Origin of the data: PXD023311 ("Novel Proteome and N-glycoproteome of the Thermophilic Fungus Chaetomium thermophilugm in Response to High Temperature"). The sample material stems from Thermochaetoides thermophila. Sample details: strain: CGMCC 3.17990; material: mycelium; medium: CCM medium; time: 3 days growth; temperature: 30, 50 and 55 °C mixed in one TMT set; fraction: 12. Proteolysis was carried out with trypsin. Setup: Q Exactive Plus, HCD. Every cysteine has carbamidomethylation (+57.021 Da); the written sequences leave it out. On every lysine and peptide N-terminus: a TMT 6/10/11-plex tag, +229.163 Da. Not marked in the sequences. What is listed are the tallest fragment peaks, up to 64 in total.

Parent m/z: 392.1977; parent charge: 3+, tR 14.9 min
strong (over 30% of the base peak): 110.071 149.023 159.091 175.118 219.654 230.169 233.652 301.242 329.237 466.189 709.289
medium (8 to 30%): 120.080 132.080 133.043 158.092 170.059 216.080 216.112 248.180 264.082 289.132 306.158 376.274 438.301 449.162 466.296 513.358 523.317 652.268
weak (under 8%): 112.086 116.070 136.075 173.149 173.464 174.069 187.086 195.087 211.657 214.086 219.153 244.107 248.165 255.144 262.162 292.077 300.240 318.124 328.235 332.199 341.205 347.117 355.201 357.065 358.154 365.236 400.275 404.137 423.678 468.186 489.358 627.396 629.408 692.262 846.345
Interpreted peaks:
110.071 imm H
112.086 imm R-NH3
133.043 imm C(cam)
158.092 y1-NH3
159.091 imm W
175.118 y1
195.087 int HG
216.112 int GW-CO
230.169 intact tag
233.652 b2^2+
244.107 int GW
262.162 b3^2+
264.082 int CM-CO
289.132 y2-NH3
292.077 int CM
301.242 a1
306.158 y2
318.124 y4-NH3^2+
329.237 b1
347.117 int WC
355.201 b4^2+
404.137 int GWC
423.678 y6^2+
438.301 a2
449.162 y3-NH3
466.189 y3
466.296 b2
523.317 b3
652.268 y4
692.262 y5-NH3
709.289 y5
846.345 y6
Proposed peptide: VHGWCMR
Posterior probability: 0.99
Matched intensity: 73%
Backbone bonds with an ion: 6 of 6
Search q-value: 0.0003
Species: Chaetomium thermophilum
Measured neutral mass: 1173.571 Da
Residues the ladder does not order: none